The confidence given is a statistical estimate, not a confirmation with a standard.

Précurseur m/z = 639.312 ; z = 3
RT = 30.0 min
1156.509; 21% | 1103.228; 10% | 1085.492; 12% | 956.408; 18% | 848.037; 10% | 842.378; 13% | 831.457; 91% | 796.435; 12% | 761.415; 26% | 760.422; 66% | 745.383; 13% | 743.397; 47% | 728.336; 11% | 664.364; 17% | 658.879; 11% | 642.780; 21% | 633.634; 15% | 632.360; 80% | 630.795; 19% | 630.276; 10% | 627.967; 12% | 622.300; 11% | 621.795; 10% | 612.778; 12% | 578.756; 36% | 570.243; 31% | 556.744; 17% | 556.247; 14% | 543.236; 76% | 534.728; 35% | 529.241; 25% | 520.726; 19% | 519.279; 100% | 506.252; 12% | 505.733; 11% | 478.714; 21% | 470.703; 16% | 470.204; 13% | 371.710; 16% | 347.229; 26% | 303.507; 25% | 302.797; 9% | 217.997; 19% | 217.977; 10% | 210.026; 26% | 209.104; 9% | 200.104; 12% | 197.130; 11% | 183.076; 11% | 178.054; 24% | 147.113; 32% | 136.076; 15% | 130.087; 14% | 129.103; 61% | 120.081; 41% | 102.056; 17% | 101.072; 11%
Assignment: FKAHDENNEAQIGDTVK
Certainty: 0.99
Bonds covered: 9 of 16
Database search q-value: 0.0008
Neutral mass: 1914.914 Da
Peak labels:
| m/z | ion |
|---|---|
| 101.072 | immonium Q |
| 102.056 | immonium E |
| 120.081 | immonium F |
| 129.103 | y1-18 |
| 130.087 | y1-17 |
| 147.113 | y1 |
| 200.104 | internal AQ |
| 209.104 | internal AH |
| 347.229 | y3 |
| 371.710 | y7-18^2 |
| 470.204 | b8-17^2 |
| 470.703 | b8-17^2+i |
| 478.714 | b8^2 |
| 519.279 | y5 |
| 534.728 | b9-17^2 |
| 543.236 | b9^2 |
| 570.243 | b10-17^2 |
| 578.756 | b10^2 |
| 632.360 | y6 |
| 633.634 | precursor-17^3 |
| 642.780 | b11^2 |
| 728.336 | b6 |
| 743.397 | y7-17 |
| 760.422 | y7 |
| 831.457 | y8 |
| 842.378 | b7 |
| 1156.509 | b10 |

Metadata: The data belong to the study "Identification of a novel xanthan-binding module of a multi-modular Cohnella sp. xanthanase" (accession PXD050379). Organism(s): Cohnella sp. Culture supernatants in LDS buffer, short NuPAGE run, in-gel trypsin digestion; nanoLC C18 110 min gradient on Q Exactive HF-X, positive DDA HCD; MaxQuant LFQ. Sample conditions: strain: 56 VKM B-36720; genome: JAZDQE000000000; material: culture supernatant (secretome); extract: in-gel tryptic digest. The enzyme used for digestion was trypsin. Fragmentation by HCD.